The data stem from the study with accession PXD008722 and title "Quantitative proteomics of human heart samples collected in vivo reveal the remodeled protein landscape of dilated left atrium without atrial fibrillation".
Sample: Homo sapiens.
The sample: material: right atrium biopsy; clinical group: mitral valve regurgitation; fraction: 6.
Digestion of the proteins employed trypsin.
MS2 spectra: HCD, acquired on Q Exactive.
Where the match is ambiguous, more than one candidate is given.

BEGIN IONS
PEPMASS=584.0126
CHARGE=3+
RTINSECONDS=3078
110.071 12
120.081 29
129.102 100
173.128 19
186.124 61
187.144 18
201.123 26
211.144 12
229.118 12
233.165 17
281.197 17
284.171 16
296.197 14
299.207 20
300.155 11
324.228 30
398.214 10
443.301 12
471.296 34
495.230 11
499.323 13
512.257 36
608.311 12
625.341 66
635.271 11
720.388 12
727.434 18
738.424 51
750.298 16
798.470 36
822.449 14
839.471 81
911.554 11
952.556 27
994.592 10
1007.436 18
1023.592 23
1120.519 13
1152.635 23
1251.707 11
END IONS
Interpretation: GKISIVEALTLLNNHK [0.99]
Explained intensity: 76%; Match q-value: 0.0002; Neutral mass: 1749.016 Da
Explained peaks: 284.171 -> y2, 398.214 -> y3, 512.257 -> y4, 625.341 -> y5, 738.424 -> y6, 839.471 -> y7, 952.556 -> y8, 1023.592 -> y9, 1152.635 -> y10, 1251.707 -> y11, 186.124 -> b2, 299.207 -> b3, 499.323 -> b5, 727.434 -> b7, 798.470 -> b8, 911.554 -> b9, 129.102 -> y1-18, 495.230 -> y4-17, 608.311 -> y5-17, 822.449 -> y7-17, 281.197 -> b3-18, 994.592 -> b10-18, 173.128 -> IS-28 internal, 201.123 -> IS internal, 229.118 -> VE internal, 300.155 -> VEA internal, 110.071 -> imm. H